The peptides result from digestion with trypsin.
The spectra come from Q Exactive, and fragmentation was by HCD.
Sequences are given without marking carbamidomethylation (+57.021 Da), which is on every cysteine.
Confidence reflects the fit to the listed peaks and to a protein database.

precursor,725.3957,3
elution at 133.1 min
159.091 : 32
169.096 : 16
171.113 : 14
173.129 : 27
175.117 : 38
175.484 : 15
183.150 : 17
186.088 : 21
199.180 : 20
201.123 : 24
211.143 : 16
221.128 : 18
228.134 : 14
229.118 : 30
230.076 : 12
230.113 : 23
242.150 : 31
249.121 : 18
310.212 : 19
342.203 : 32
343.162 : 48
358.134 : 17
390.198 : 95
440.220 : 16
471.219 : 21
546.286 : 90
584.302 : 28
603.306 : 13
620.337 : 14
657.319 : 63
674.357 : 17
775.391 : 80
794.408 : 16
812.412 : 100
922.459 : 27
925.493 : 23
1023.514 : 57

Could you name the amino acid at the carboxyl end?
Lysine [K].

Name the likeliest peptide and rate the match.
#1 IQNDIIDILLTFTQGVNEK (confidence 99%)

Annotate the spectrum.
- y3, 390.20
- y5, 546.29
- y7, 775.39
- y8, 922.46
- y9, 1023.51
- b2, 242.15
- b4, 471.22
- b5, 584.30
- b7, 812.41
- b8, 925.49
- y6-NH3, 657.32
- b7-H2O, 794.41
- int. QG, 186.09
- int. DI-CO, 201.12
- int. TF-CO, 221.13
- int. DI, 229.12
- int. ND, 230.08
- int. TQ, 230.11
- int. TF, 249.12
- int. DII, 342.20
- int. NDI, 343.16
- int. QND, 358.13

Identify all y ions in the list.
y3, y5, y7, y8 and y9.

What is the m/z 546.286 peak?
Peak m/z 546.286 -> y5: the last 5 residues (GVNEK), charge 1+.